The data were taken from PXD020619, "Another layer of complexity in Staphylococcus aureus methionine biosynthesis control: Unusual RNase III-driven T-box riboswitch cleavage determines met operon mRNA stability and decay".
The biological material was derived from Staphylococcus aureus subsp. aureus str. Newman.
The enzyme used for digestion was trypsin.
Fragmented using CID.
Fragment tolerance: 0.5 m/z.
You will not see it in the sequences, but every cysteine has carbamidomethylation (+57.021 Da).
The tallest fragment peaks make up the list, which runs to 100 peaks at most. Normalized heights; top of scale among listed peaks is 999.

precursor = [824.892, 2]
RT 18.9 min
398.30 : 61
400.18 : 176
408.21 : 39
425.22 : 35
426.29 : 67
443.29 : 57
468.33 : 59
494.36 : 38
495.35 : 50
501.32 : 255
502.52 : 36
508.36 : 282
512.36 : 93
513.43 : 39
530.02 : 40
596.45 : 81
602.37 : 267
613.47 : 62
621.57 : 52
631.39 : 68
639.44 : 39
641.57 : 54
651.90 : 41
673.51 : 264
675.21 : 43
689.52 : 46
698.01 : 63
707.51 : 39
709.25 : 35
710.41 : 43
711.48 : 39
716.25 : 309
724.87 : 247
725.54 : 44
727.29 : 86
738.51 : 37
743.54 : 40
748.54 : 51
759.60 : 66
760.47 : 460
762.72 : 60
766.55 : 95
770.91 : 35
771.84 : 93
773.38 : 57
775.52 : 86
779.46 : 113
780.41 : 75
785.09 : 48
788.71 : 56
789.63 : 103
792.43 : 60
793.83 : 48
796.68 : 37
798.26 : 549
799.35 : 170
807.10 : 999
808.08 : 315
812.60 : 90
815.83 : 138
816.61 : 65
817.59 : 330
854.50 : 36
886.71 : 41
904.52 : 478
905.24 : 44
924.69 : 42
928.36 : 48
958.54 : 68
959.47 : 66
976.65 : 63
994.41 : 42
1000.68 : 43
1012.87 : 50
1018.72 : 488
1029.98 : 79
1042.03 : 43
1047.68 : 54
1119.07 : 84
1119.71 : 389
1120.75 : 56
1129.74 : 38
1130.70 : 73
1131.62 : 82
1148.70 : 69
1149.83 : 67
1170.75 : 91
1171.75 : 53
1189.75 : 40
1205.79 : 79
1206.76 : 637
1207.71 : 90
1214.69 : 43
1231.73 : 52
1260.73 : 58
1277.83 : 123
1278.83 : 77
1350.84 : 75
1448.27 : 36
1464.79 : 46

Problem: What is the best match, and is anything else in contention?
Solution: {"VTGNASTNSGSATTTNR[+10.0083]": "99%"}

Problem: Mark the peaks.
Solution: 400.18 [y3], 501.32 [y4], 602.37 [y5], 673.51 [y6], 760.47 [y7], 817.59 [y8], 904.52 [y9], 1018.72 [y10], 1119.71 [y11], 1206.76 [y12], 1277.83 [y13], 724.87 [y15++], 775.52 [y16++], 443.29 [b5], 631.39 [b7], 976.65 [b11], 1047.68 [b12], 1148.70 [b13], 1350.84 [b15], 1464.79 [b16], 743.54 [y7-NH3], 1000.68 [y10-H2O], 1189.75 [y12-NH3], 1260.73 [y13-NH3], 766.55 [y16-H2O++], 426.29 [b5-NH3], 512.36 [b6-H2O], 613.47 [b7-H2O], 727.29 [b8-H2O], 958.54 [b11-H2O], 1130.70 [b13-H2O], 1131.62 [b13-NH3], 1231.73 [b14-H2O], 815.83 [p-H2O++], 1207.71 [y12 M+1], 1278.83 [y13 M+1]

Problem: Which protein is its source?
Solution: N-acetylmuramoyl-L-alanine amidase sle1 (sle1, P0C1U7), residues 201 to 217 (shared; other genes: 1).

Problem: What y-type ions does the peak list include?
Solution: y3, y4, y5, y6, y7, y8, y9, y10, y11, y12, y13, y15 and y16.

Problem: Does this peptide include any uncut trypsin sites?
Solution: No missed sites.

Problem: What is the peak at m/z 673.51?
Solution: The peak at m/z 673.51 comes from y6, that is, the last 6 residues (ATTTNR), charge 1+.